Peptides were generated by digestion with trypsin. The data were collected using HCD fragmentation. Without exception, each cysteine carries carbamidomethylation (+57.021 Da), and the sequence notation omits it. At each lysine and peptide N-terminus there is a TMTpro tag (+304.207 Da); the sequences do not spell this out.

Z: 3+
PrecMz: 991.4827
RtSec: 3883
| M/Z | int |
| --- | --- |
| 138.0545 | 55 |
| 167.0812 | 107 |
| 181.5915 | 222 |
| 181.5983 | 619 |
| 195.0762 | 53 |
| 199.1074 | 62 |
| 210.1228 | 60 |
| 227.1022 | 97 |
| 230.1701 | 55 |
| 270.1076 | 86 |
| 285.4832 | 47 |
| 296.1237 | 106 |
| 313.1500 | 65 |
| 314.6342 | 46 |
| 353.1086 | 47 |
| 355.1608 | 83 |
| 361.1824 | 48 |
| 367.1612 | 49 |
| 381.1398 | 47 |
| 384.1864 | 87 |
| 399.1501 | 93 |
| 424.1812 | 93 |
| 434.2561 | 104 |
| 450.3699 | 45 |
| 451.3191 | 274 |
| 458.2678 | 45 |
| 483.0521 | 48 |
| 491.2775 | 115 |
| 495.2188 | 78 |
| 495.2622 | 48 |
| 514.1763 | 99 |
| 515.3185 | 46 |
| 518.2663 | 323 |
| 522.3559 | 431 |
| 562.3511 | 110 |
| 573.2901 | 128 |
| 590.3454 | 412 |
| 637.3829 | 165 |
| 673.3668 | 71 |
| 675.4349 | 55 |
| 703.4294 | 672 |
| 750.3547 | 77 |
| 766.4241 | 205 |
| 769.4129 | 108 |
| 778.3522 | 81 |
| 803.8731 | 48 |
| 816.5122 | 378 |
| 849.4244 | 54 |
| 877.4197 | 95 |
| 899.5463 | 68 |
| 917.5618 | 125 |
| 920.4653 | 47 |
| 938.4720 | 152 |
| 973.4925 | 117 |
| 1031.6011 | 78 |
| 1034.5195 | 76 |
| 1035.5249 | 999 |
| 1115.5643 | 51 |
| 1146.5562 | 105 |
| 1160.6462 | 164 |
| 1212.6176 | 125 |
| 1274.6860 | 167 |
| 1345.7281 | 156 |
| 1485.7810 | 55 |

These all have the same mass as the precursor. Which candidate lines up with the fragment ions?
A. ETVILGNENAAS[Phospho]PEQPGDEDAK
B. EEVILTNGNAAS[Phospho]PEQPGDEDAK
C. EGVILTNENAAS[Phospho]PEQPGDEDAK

Answer: C (EGVILTNENAAS[Phospho]PEQPGDEDAK).

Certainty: high, 99%
Peaks accounted for:
y1: 451.3191
y2: 522.3559
y3: 637.3829
y4: 766.4241
y6: 938.4720
y7: 1035.5249
y7++: 518.2663
b1: 434.2561
b2: 491.2775
b3: 590.3454
b4: 703.4294
b5: 816.5122
b6: 917.5618
b7: 1031.6011
b8: 1160.6462
b9: 1274.6860
b10: 1345.7281
y6-H2O: 920.4653
y8-NH3: 1146.5562
y8-H2O++: 573.2901
b6-H2O: 899.5463
b12-H3PO4: 1485.7810
a3: 562.3511
a4: 675.4349
PE-CO internal: 199.1074
PE internal: 227.1022
PGD internal: 270.1076
PEQ internal: 355.1608
PGDE internal: 399.1501
PGDED internal: 514.1763